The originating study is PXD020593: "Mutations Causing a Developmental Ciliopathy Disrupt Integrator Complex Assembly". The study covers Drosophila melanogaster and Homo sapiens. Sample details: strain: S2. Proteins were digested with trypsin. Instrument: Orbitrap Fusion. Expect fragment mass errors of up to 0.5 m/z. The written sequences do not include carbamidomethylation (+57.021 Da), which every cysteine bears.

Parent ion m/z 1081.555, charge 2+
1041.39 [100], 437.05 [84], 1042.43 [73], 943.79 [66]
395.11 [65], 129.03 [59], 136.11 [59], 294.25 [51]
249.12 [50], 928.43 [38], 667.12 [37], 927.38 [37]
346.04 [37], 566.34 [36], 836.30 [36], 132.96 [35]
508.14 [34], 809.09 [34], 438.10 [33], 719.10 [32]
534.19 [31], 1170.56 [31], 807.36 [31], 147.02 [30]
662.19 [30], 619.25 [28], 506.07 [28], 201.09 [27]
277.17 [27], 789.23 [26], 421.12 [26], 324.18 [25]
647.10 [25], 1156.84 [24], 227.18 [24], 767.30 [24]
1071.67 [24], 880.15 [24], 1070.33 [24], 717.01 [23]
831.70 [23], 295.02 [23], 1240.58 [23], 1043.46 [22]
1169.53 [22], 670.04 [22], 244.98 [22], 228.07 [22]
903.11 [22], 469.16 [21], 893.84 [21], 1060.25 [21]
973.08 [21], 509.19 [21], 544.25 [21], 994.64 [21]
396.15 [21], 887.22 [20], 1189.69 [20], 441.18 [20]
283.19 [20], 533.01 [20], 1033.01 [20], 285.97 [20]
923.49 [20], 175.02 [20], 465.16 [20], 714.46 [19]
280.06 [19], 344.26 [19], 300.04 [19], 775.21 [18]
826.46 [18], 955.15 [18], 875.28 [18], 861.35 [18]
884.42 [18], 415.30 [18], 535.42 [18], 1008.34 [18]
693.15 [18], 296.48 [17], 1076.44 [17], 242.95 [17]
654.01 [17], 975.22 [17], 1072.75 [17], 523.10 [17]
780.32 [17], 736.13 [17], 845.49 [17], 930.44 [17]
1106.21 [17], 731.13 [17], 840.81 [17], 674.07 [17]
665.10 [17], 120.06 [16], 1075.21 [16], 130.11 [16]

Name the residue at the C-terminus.
It is lysine (K).

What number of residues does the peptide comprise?
A total of 18 residues.

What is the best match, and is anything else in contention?
LYCLSGDLAKPCYIITFK
Estimated confidence: very strong

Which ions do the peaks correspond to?
imm. F 120.06; y1-H2O 129.03; imm. Y 136.11; y1 147.02; a2 249.12; y2 294.25; y3 395.11; y3 13C 396.15; b3 437.05; b3 13C 438.10; y4 508.14; b5-H2O 619.25; y6-NH3 767.30; y14^2+ 807.36; b7 809.09; y7-NH3 927.38; y8 1041.39; y8 13C 1042.43; y9 1169.53; y10 1240.58

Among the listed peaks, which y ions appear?
y1, y2, y3, y4, y8, y9, y10 and y14.

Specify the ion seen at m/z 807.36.
The peak at m/z 807.36 is y14^2+: the last 14 residues (SGDLAKPCYIITFK), charge 2+.

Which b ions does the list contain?
b3 and b7.

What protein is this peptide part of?
Integrator complex subunit 9 (IntS9, Q95TS5, Drosophila melanogaster), residues 3 to 20 (shared; other genes: 1).